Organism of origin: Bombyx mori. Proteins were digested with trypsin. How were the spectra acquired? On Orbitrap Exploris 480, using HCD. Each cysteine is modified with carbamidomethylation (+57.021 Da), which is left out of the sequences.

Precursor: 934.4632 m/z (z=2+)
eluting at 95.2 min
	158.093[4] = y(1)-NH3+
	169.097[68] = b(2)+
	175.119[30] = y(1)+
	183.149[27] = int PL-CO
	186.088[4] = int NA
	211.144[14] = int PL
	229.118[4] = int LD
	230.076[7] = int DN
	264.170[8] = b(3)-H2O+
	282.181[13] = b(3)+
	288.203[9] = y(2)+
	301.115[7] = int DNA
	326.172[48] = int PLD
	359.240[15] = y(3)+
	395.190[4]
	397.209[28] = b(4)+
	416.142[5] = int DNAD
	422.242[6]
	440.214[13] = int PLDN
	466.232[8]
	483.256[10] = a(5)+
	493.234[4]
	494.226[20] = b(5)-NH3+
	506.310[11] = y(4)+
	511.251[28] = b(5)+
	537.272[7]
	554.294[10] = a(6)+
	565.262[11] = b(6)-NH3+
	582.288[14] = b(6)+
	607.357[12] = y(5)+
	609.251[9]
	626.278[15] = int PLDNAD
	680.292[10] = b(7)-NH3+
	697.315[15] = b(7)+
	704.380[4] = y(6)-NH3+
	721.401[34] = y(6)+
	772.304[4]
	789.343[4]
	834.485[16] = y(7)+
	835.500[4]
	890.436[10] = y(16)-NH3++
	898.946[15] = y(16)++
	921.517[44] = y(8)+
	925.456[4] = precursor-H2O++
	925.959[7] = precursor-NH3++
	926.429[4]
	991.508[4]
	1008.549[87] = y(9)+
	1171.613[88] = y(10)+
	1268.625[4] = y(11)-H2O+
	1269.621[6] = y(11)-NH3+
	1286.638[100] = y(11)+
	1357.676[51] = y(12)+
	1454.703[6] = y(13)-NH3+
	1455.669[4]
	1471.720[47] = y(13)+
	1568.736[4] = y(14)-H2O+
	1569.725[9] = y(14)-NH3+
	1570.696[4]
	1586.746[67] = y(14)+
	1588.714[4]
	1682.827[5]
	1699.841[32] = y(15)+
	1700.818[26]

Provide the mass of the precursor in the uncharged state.
The neutral mass is 1866.912 Da, from (m/z − 1.00728) × 2.

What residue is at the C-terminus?
Residue: arginine (R).

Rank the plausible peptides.
APLDNADYSSINTFALR (99%)